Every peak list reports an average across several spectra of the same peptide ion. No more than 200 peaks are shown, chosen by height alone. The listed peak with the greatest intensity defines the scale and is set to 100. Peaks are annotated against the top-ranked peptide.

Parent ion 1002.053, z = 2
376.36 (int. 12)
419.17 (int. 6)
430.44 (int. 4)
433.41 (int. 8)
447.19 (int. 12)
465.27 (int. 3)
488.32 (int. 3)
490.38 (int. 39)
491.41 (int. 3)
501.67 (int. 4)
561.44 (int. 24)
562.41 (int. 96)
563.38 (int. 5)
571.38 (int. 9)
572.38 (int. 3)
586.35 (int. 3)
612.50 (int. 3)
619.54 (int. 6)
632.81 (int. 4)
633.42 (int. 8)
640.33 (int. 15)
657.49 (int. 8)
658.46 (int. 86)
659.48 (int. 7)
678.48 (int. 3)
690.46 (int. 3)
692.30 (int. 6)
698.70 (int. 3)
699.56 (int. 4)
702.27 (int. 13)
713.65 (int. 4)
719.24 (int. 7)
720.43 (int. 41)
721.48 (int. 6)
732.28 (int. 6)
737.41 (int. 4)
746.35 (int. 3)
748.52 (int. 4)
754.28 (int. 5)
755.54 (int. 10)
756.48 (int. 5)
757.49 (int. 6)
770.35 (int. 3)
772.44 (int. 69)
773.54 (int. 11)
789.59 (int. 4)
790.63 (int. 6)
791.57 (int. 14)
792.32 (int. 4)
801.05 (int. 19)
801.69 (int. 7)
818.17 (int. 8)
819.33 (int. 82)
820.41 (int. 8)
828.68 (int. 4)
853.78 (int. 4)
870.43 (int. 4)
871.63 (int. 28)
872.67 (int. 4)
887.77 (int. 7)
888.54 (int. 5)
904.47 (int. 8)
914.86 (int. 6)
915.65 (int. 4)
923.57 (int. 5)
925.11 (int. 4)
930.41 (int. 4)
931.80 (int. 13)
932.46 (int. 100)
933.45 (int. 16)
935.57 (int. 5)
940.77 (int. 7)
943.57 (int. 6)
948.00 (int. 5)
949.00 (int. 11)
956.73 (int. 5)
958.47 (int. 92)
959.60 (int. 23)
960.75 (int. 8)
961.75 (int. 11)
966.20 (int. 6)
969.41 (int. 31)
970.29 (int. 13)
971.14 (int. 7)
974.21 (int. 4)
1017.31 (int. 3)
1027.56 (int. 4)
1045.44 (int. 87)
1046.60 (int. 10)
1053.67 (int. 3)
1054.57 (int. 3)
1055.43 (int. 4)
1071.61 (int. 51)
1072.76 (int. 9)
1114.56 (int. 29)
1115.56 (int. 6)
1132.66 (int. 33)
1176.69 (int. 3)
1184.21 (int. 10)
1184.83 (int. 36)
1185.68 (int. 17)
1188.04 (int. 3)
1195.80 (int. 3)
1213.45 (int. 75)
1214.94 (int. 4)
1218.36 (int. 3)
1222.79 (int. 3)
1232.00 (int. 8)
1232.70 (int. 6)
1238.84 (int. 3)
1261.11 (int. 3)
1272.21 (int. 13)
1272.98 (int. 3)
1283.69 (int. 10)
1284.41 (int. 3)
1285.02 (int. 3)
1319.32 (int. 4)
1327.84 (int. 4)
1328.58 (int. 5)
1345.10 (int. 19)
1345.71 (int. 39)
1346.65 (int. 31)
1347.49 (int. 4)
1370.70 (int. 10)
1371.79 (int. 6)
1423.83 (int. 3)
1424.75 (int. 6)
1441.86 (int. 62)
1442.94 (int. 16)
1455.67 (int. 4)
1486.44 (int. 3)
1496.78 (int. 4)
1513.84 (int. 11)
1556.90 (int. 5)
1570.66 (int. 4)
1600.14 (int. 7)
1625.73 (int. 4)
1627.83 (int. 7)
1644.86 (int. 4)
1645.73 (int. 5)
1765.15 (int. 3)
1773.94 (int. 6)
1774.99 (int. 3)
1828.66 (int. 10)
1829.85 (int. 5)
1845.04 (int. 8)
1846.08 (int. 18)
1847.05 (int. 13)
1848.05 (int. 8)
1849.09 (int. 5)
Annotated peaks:
| m/z | ion |
|---|---|
| 376.36 | y1 |
| 433.41 | y2 |
| 490.38 | y3 |
| 561.44 | y4 |
| 658.46 | y5 |
| 772.44 | y6 |
| 871.63 | y7 |
| 958.47 | y8 |
| 1071.61 | y9 |
| 1184.83 | y10 |
| 1283.69 | y11 |
| 1370.70 | y12 |
| 1441.86 | y13 |
| 1556.90 | y14 |
| 447.19 | b2 |
| 562.41 | b3 |
| 720.43 | b5 |
| 819.33 | b6 |
| 932.46 | b7 |
| 1045.44 | b8 |
| 1132.66 | b9 |
| 1345.71 | b11 |
| 1513.84 | b13 |
| 1627.83 | b15 |
| 640.33 | y5-18 |
| 755.54 | y6-17 |
| 1053.67 | y9-18 |
| 1423.83 | y13-18 |
| 702.27 | b5-18 |
| 1027.56 | b8-18 |
| 1114.56 | b9-18 |
| 1327.84 | b11-18 |
| 1496.78 | b13-17 |
| 419.17 | a2 |
| 692.30 | a5 |
| 791.57 | a6 |
| 904.47 | a7 |
| 491.41 | y3 isotope |
| 563.38 | b3 isotope |
| 659.48 | y5 isotope |
| 756.48 | y6-17 isotope |
| 773.54 | y6 isotope |
| 820.41 | b6 isotope |
| 872.67 | y7 isotope |
| 933.45 | b7 isotope |
| 959.60 | y8 isotope |
| 1046.60 | b8 isotope |
| 1072.76 | y9 isotope |
| 1115.56 | b9-18 isotope |
| 1185.68 | y10 isotope |
| 1346.65 | b11 isotope |
| 1371.79 | y12 isotope |
| 1442.94 | y13 isotope |
Best candidate: [+229.1629]-GC[+57.0215]DASVLLSVNPAGGK[+229.1629]
Match probability: 0.99
Elemental formula: C80[13C]8H149N21[15N]2O27S | Intensity explained: 67% | Order not fixed by the main ion series: G1-C2

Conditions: Sample from Zea mays. The method of fragmentation was CID. The fragment scans are low resolution (about ±0.5 m/z).